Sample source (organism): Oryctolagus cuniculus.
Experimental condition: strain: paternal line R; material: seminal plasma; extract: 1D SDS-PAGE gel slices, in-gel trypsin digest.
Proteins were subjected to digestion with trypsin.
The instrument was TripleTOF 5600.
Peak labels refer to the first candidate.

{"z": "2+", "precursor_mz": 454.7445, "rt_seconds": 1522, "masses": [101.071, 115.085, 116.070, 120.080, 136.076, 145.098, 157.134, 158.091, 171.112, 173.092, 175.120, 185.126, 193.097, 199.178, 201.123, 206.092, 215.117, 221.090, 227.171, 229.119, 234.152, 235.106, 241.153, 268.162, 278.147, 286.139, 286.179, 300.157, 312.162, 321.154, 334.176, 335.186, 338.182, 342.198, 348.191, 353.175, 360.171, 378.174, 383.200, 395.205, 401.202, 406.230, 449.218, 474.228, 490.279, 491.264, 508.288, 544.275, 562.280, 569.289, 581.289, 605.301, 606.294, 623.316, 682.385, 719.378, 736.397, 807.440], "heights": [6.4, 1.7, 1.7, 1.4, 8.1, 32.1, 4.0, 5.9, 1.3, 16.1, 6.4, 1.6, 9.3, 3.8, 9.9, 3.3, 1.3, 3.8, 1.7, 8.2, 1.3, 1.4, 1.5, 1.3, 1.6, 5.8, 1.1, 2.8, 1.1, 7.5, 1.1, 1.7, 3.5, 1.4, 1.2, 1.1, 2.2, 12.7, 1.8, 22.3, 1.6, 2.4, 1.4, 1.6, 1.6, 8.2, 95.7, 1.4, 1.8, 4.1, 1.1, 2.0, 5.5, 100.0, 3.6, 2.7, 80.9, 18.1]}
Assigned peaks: 175.120 y1+ +R; 338.182 y2+ +Y; 395.205 y3+ +G; 508.288 y4+ +L; 623.316 y5+ +D; 312.162 y5++; 736.397 y6+ +I; 807.440 y7+ +A; 173.092 b2+ +TA; 286.179 b3+ +I; 401.202 b4+ +D; 158.091 y1-NH3+; 321.154 y2-NH3+; 378.174 y3-NH3+; 490.279 y4-H2O+; 491.264 y4-NH3+; 605.301 y5-H2O+; 606.294 y5-NH3+; 719.378 y6-NH3+; 268.162 b3-H2O+; 145.098 a2+; 171.112 int. LG; 193.097 int. GY-CO; 201.123 int. ID-CO; 221.090 int. GY; 229.119 int. ID; 286.139 int. DLG; 300.157 int. AID; 334.176 int. LGY; 136.076 imm. Y
Assignment: TAIDLGYR, very strong
Theoretical neutral mass: 907.4763 Da; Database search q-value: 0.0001; Order taken from the database: none